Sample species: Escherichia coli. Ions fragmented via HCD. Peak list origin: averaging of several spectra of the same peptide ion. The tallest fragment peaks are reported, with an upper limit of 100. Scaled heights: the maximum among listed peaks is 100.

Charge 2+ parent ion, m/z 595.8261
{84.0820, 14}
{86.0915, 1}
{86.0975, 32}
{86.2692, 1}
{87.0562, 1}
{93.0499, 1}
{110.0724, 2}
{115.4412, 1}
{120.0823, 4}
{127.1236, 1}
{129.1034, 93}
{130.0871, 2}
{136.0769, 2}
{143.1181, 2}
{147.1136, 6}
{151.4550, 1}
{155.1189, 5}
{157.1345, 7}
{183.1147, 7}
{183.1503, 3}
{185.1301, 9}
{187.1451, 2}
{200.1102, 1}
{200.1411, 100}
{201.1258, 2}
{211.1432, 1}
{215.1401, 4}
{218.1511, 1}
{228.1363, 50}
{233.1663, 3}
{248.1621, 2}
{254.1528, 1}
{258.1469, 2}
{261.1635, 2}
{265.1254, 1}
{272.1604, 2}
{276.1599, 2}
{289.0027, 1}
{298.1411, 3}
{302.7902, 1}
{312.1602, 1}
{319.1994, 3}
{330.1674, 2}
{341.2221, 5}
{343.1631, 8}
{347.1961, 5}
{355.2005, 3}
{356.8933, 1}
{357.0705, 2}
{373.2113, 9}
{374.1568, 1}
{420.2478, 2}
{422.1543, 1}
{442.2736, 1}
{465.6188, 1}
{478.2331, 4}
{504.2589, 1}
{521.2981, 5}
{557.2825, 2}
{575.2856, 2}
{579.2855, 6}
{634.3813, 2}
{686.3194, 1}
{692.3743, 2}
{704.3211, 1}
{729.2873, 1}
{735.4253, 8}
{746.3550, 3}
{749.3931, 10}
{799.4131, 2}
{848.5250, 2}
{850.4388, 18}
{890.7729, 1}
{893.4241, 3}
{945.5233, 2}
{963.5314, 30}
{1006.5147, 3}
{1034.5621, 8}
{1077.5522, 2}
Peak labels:
147.1136: y1 +K
276.1599: y2 +E
347.1961: y3 +A
478.2331: y4 +M
579.2855: y5 +T
692.3743: y6 +L
749.3931: y7 +G
850.4388: y8 +T
963.5314: y9 +L
1034.5621: y10 +A
228.1363: b2 +[+57.0215]-VA
341.2221: b3 +L
442.2736: b4 +T
130.0871: y1-NH3
258.1469: y2-H2O
330.1674: y3-NH3
945.5233: y9-H2O
129.1034: a1
200.1411: a2
157.1345: internal AL-CO
185.1301: internal AL
187.1451: internal LT-CO
215.1401: internal LT
254.1528: internal LTG-H2O
272.1604: internal LTG
373.2113: internal TGLT
84.0820: imm K-NH3
86.0975: imm L/I
Candidate: [+57.0215]-VALTGLTMAEK
Posterior probability: 99%
Mods: carbamidomethylation on the N-terminus | Intensity explained: 79% | Backbone bonds with an ion: 10 of 10 | Organism: Escherichia coli | Stretches of unproven order: none